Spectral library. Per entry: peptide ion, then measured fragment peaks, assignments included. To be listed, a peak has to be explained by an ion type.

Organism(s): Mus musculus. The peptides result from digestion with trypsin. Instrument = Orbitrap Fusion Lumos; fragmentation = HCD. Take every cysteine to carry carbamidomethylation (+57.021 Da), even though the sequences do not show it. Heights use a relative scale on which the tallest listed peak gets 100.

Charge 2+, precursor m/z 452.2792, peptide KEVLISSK
129.102 ... 100.0 y1-H2O
147.112 ... 18.3 y1
234.144 ... 17.0 y2
240.134 ... 16.6 b2-H2O
241.120 ... 11.1 b2-NH3
321.177 ... 19.6 y3
547.348 ... 11.2 y5
646.412 ... 40.6 y6
775.456 ... 18.4 y7
Reliability: very high

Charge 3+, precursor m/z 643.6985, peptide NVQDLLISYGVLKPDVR
101.071 ... 19.1 Q immonium
136.076 ... 25.6 Y immonium
175.119 ... 35.6 y1
186.124 ... 100.0 a2
214.118 ... 22.6 b2
274.187 ... 81.0 y2
312.154 ... 46.0 internal PDV
342.204 ... 6.8 internal DLL
357.177 ... 18.5 internal QDL
486.270 ... 18.5 y4
567.314 ... 7.2 y10(2+)
614.360 ... 7.4 y5
727.441 ... 7.3 y6
883.528 ... 12.3 y8
1029.520 ... 41.4 b9-NH3
1133.630 ... 29.3 y10
1246.710 ... 7.3 y11
Reliability: very high

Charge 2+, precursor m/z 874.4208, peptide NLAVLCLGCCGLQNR
133.043 ... 10.2 C(cam) immonium
175.119 ... 16.8 y1
200.139 ... 54.0 a2
228.134 ... 98.2 b2
271.174 ... 13.3 a3
274.122 ... 18.7 internal LC
282.144 ... 11.0 b3-NH3
299.171 ... 100.0 b3
398.238 ... 49.5 b4
964.405 ... 48.3 y8
1077.489 ... 37.6 y9
1237.513 ... 75.1 y10
1350.594 ... 58.9 y11
Reliability: very high